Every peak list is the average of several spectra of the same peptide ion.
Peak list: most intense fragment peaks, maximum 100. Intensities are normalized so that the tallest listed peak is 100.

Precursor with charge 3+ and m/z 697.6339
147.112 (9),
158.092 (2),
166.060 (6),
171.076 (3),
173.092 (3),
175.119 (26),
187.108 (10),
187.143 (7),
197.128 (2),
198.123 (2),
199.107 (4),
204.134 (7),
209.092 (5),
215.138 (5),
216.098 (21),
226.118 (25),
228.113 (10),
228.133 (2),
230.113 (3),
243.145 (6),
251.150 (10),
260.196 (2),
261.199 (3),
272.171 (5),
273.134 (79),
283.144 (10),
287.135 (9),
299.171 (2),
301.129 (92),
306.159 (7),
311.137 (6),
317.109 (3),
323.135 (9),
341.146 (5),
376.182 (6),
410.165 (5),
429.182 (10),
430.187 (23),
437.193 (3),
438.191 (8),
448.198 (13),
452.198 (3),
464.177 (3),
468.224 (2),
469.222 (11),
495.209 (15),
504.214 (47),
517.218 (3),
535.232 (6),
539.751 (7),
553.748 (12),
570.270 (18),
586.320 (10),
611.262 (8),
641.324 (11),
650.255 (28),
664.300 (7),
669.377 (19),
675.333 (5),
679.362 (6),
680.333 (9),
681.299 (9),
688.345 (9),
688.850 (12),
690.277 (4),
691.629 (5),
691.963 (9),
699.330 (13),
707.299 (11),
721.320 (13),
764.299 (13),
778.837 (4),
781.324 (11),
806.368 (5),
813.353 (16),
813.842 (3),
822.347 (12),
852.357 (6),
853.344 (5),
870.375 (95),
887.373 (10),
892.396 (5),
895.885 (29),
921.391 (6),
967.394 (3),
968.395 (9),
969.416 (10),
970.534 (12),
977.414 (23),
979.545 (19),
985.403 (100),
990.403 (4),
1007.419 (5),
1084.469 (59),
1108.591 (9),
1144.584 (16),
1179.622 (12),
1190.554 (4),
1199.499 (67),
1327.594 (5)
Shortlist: {"HYFSDNKDVDGDQTYMR": "secure, 99%"}
Molecular formula: C89H127N25O32S; Bonds covered: 15 of 16; Organism: Escherichia coli; Residues the ladder does not order: D12-Q13
Marked peaks: 985.403 -> y8 | 870.375 -> y7 | 301.129 -> b2 | 273.134 -> a2 | 1199.499 -> y10 | 1084.469 -> y9 | 504.214 -> b8^2 | 895.885 -> y15^2 | 650.255 -> b5 | 175.119 -> y1 | 430.187 -> b3-H2O | 977.414 -> y16^2 | 570.270 -> y4 | 813.353 -> y6 | 495.209 -> b8-H2O^2 | 764.299 -> b6 | 721.320 -> y12^2 | 448.198 -> b3 | 553.748 -> b9^2 | 822.347 -> y14^2 | 469.222 -> y3 | 283.144 -> int YF-CO | 887.373 -> y15-NH3^2 | 691.963 -> parent-NH3^3 | 681.299 -> y5-NH3 | 438.191 -> b7-NH3^2 | 611.262 -> b10^2 | 664.300 -> y11^2 | 306.159 -> y2 | 243.145 -> int NK | 535.232 -> b4 | 311.137 -> int YF | 691.629 -> parent-H2O^3 | 853.344 -> y7-NH3 | 1007.419 -> b8 | 1327.594 -> y11 | 892.396 -> b7 | 778.837 -> y13^2 | 990.403 -> b8-NH3 | 230.113 -> int QT | 967.394 -> y8-H2O | 517.218 -> b4-H2O | 452.198 -> y3-NH3 | 813.842 -> y14-NH3^2 | 464.177 -> int FSDN | 317.109 -> int SDN | 158.092 -> y1-NH3

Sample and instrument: The sample was taken from Escherichia coli. MS/MS fragmentation: HCD.